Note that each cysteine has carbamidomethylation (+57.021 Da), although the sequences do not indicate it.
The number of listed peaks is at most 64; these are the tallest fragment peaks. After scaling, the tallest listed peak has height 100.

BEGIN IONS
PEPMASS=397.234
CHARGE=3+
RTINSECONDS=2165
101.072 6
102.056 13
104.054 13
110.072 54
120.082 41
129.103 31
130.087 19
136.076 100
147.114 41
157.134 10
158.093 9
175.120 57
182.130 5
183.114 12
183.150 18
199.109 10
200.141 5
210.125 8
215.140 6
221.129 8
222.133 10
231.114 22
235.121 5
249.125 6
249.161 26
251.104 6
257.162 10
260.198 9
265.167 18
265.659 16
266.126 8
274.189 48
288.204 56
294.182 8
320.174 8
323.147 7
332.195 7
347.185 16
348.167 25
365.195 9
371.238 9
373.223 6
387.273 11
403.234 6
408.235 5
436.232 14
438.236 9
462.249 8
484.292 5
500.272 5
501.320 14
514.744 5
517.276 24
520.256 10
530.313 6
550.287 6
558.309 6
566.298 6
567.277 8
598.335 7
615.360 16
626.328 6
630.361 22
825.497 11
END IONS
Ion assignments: 175.12 = y1 +R, 274.19 = y2 +V, 387.27 = y3 +I, 501.32 = y4 +N, 615.36 = y5 +N, 825.50 = y7 +PI, 365.20 = b3 +QVH, 462.25 = b4 +P, 158.09 = y1-NH3, 257.16 = y2-NH3, 484.29 = y4-NH3, 598.34 = y5-NH3, 210.13 = b2-H2O, 347.19 = b3-H2O, 348.17 = b3-NH3, 558.31 = b5-NH3, 101.07 = a1, 200.14 = a2, 110.07 = immonium H
Best match: QVHPINNIVR
Estimated probability: 0.99
Modifications: none
Chemical formula: C52H88N18O14
Calculated mass: 1188.6727 Da
Intensity explained: 32%
Neutral mass: 1188.680 Da
Residues whose order the peaks leave open: Q1-H3

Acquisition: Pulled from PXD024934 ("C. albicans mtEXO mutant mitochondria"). organism=Candida albicans. Sample details: material: isolated mitochondria; extract: FASP trypsin digest. The digestion used trypsin. Measured on LTQ Orbitrap Elite (HCD).